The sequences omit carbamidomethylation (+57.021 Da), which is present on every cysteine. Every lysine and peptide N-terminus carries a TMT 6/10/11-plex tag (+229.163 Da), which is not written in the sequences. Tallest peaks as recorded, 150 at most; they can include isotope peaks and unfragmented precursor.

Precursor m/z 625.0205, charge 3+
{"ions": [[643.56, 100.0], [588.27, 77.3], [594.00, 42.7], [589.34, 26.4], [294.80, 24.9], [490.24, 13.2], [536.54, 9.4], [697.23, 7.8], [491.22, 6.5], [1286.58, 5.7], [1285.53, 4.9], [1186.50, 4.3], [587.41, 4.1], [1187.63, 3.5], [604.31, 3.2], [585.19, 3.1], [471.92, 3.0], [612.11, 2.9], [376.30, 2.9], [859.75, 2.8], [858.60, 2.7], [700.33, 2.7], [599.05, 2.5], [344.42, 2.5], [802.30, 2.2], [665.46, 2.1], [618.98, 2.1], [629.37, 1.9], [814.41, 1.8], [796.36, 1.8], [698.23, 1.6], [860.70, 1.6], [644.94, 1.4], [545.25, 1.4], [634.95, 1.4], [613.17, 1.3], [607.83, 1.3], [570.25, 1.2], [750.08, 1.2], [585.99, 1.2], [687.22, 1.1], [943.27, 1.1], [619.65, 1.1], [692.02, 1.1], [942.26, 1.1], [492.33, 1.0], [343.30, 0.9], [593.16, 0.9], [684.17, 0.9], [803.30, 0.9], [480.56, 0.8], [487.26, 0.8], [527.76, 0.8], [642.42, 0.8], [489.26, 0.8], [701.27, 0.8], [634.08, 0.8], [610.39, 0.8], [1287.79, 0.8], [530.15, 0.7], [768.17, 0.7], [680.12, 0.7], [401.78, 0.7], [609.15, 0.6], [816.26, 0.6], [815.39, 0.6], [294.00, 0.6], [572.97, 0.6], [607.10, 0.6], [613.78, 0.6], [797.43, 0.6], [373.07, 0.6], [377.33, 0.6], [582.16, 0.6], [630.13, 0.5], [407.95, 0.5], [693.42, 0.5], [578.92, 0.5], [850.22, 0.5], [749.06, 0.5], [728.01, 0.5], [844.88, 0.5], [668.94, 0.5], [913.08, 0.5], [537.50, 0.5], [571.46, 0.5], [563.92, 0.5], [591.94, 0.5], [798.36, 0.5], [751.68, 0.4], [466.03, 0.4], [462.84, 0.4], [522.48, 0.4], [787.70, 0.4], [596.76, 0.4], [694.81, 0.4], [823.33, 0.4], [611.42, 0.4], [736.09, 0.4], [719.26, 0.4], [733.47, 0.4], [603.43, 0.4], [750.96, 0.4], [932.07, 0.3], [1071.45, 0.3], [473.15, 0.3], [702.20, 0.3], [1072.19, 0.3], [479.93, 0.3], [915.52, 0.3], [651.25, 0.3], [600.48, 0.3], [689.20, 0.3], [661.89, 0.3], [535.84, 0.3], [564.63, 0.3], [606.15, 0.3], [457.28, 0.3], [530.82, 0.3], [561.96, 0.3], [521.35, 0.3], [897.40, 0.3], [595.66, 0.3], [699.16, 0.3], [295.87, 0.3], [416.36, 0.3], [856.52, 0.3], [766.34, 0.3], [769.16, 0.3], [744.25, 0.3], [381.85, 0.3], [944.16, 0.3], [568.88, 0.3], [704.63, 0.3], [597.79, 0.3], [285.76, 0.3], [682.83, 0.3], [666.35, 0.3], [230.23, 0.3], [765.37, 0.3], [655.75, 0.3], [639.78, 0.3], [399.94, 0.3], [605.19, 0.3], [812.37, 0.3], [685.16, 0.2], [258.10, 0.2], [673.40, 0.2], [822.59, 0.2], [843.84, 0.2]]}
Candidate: LFPLNQEDVPDK, probability 99%
PTMs: only the fixed ones
Chemical formula: C80[13C]8H139N17[15N]2O25
Calculated mass: 1872.0399 Da
Error: -0.1 ppm
Explained intensity: 75%
Backbone bonds with an ion: 8 of 11
From protein: Translation initiation factor eIF2B subunit alpha (Eif2b1, Q99LC8)
Protein's organism: Mus musculus
Observed mass: 1872.040 Da
Annotated peaks: y3++ at 294.80 | y4++ at 344.42 | y1 at 376.30 | y1 iso1 at 377.33 | b6++ at 471.92 | b2 at 490.24 | b7++ at 536.54 | y3 at 588.27 | y3 iso1 at 589.34 | b8++ at 594.00 | parent-H2O+++ at 618.98 | b9++ or y9++ at 643.56 | b4 at 700.33 | b4 iso1 at 701.27 | y5 at 802.30 | y5 iso1 at 803.30 | b8 at 1186.50 | b8 iso1 at 1187.63 | b9 at 1285.53 | y9 at 1286.58

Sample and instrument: Sample origin: Mus musculus. Cleavage enzyme: trypsin. MS2 fragmentation method: CID. Low-resolution MS/MS; allow 0.5 m/z on fragment masses.